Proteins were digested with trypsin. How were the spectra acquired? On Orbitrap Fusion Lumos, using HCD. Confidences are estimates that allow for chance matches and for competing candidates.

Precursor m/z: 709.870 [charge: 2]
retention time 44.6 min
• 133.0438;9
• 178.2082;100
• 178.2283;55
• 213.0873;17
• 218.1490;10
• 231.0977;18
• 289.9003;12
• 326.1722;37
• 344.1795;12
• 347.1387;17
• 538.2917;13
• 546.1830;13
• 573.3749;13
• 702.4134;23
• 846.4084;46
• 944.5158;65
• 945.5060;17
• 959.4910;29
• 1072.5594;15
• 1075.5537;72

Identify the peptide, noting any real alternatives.
ETIMNQEK(gg)LAK (secure)

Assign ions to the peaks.
b2-H2O: 213.0873
y2: 218.1490
b2: 231.0977
b3-H2O: 326.1722
b3: 344.1795
y4: 573.3749
y5: 702.4134
y7: 944.5158
y8: 1075.5537

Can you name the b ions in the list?
b2 and b3.